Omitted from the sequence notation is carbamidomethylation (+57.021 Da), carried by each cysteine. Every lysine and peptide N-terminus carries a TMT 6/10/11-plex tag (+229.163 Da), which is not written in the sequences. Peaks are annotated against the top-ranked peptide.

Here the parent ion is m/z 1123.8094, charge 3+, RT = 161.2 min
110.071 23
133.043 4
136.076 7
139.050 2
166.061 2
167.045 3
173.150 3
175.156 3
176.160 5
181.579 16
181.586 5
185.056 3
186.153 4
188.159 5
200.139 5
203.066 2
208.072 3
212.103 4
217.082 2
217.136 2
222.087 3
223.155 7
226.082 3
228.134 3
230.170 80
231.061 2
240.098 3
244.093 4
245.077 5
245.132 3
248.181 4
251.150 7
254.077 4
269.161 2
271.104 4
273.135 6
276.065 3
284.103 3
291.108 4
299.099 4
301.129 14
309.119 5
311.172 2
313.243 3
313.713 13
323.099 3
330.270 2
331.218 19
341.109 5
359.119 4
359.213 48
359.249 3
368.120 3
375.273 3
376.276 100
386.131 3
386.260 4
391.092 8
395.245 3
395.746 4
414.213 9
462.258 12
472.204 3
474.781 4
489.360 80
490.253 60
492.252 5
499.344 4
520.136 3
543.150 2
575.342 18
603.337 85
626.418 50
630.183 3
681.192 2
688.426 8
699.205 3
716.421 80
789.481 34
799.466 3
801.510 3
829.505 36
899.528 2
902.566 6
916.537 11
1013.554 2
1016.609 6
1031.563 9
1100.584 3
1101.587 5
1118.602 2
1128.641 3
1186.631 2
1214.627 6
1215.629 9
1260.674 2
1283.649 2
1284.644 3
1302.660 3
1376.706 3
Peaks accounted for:
* 110.071 = imm(H)
* 133.043 = imm(C(cam))
* 136.076 = imm(Y)
* 185.056 = internal-SD-H2O
* 200.139 = internal-NI-CO
* 203.066 = internal-SD
* 217.082 = internal-DE-CO
* 217.136 = internal-ML-CO
* 223.155 = internal-HL-CO
* 226.082 = internal-EN-H2O
* 228.134 = internal-NI
* 230.170 = whole tag
* 231.061 = internal-DD
* 244.093 = internal-EN
* 245.077 = internal-DE
* 245.132 = internal-ML
* 251.150 = internal-HL
* 273.135 = internal-YH-CO
* 276.065 = internal-CD
* 301.129 = internal-YH
* 313.713 = y3++
* 331.218 = a1+
* 341.109 = internal-DEN-H2O
* 359.119 = internal-DEN
* 359.213 = b1+
* 359.249 = y1-NH3+
* 376.276 = y1+
* 391.092 = internal-CDD
* 395.245 = y4++
* 414.213 = internal-IYH
* 462.258 = a2+
* 472.204 = internal-DENI
* 489.360 = y2+
* 490.253 = b2+
* 520.136 = internal-CDDE
* 575.342 = a3+
* 603.337 = b3+
* 626.418 = y3+
* 688.426 = a4+
* 716.421 = b4+
* 789.481 = y4+
* 801.510 = a5+
* 829.505 = b5+
* 902.566 = y5+
* 916.537 = b6+
* 1013.554 = b7-H2O+
* 1016.609 = y6+
* 1031.563 = b7+
* 1100.584 = b8-H2O+
* 1118.602 = b8+
* 1214.627 = b9-H2O+
* 1215.629 = b9-H2O+ isotope
* 1260.674 = y8+
First choice: EMLLLSDSNS(ph)S(ph)S(ph)TCDDENIYHLK, 0.20; else EMLLLSDSNS(ph)S(ph)ST(ph)CDDENIYHLK, 0.15; else EMLLLSDSNSS(ph)S(ph)T(ph)CDDENIYHLK, 0.10; else EMLLLSDSNS(ph)SS(ph)T(ph)CDDENIYHLK, 0.10
The site of the modification is ambiguous.
Neutral mass: 3368.406 Da

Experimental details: Sample species: Plasmodium falciparum 3D7. Recorded for this sample: strain: 3D7 DiCre PP7-HA:loxP; material: schizonts (saponin-lysed parasite pellet); medium: RPMI 1640 with Albumax II in human erythrocytes; extract: SMOAC phosphopeptide enrichment, basic reversed-phase fractionation; tmt channels: vehicle (DMSO) vs rapamycin-induced PP7 disruption, 5 each; fraction: fraction 4. Digest: trypsin. The measurements used Orbitrap Eclipse as the mass spectrometer and HCD for fragmentation.